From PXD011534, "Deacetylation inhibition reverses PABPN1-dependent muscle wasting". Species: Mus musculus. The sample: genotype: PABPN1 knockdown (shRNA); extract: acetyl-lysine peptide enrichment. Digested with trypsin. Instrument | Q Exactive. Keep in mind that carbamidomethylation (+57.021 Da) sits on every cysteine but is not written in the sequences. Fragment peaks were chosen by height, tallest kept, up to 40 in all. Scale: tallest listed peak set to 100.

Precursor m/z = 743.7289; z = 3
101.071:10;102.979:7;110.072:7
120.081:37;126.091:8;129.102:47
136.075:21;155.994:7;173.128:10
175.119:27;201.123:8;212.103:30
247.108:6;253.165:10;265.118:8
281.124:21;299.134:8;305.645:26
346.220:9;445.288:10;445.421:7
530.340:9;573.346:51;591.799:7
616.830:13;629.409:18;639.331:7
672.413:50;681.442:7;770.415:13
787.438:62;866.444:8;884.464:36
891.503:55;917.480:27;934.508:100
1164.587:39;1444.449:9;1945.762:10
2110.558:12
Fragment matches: y1 (175.119) | y2 (346.220) | y3 (445.288) | y4 (573.346) | y5 (672.413) | y6 (787.438) | y7 (934.508) | b6 (770.415) | b7 (884.464) | b10(2+) (591.799) | y7-NH3 (917.480) | b7-H2O (866.444) | b10-H2O (1164.587) | a2 (265.118) | internal SL-CO (173.128) | internal SL (201.123) | internal NP (212.103) | internal PNS-H2O (281.124) | internal PNS (299.134) | Q immonium (101.071) | H immonium (110.072) | F immonium (120.081) | Y immonium (136.075)
Match: EYKVHINPNSLFDVQVK(carb)R
Match confidence: good, 90%
PTMs: carbamylation on K17 | Theoretical neutral mass: 2228.1702 Da | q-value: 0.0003 | Neutral mass: 2228.165 Da | Stretches of unproven order: E1-I6, P8-S10